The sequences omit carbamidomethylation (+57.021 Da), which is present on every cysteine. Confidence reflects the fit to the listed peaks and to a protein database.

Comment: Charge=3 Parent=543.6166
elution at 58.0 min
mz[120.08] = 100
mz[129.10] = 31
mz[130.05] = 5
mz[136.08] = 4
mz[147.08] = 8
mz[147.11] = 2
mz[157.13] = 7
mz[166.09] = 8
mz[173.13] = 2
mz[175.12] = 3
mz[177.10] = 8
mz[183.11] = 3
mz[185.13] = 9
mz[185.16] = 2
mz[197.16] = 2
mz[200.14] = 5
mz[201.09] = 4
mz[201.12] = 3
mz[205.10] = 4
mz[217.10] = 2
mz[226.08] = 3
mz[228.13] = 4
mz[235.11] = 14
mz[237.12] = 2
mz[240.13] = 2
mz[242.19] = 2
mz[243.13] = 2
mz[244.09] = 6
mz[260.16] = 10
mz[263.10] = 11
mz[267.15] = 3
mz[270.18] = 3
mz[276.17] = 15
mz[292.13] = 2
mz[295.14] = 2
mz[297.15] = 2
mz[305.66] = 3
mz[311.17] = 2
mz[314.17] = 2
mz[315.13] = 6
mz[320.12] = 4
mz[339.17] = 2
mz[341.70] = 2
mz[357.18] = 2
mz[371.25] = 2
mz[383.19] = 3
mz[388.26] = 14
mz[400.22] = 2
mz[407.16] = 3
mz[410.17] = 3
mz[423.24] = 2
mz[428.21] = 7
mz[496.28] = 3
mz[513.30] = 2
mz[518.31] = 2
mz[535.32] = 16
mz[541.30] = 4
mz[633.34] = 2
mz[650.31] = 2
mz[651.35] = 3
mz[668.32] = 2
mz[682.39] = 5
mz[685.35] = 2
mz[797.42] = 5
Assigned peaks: 147.08 -> y1 +Q, 260.16 -> y2 +L, 388.26 -> y3 +K, 535.32 -> y4 +F, 682.39 -> y5 +F, 341.70 -> y5++, 797.42 -> y6 +D, 185.13 -> b2 +LA, 314.17 -> b3 +E, 428.21 -> b4 +N, 541.30 -> b5 +L, 685.35 -> b7 +SG, 130.05 -> y1-NH3, 243.13 -> y2-NH3, 668.32 -> b7-NH3, 157.13 -> a2, 400.22 -> a4, 513.30 -> a5, 173.13 -> int(LS-CO), 177.10 -> int(GF-CO), 183.11 -> int(LS-H2O), 200.14 -> int(NL-CO), 201.09 -> int(AE), 201.12 -> int(LS), 205.10 -> int(GF), 226.08 -> int(EN-H2O), 228.13 -> int(NL), 235.11 -> int(FD-CO), 242.19 -> int(KL), 244.09 -> int(EN), 263.10 -> int(FD), 267.15 -> int(FF-CO), 276.17 -> int(FK), 292.13 -> int(SGF), 295.14 -> int(FF), 315.13 -> int(AEN), 320.12 -> int(GFD), 339.17 -> int(ENL-H2O), 357.18 -> int(ENL), 407.16 -> int(SGFD), 410.17 -> int(FDF), 423.24 -> int(FFK), 120.08 -> imm F
Hits: {"LAENLSGFDFFKLQ": "99%"}
Molecular formula: C77H113N17O22
Mass error: +2.1 ppm
Backbone bonds with an ion: 11 of 13
Protein match: Extracellular protein (VSAL_II0252, B6EQM9)
Species: Aliivibrio salmonicida
Residues the ladder does not order: L1-A2, S6-G7

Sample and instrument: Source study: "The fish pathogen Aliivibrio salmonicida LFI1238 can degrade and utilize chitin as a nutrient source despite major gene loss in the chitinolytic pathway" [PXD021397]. Sample origin: Aliivibrio salmonicida LFI1238. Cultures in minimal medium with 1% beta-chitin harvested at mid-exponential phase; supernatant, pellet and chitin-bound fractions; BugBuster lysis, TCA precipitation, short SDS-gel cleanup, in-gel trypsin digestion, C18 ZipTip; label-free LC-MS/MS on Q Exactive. Sample conditions: strain: LFI1238; medium: minimal medium with 1% beta-chitin as sole carbon source; time: mid-exponential phase. The proteins underwent trypsin digestion. Instrument: Q Exactive, HCD.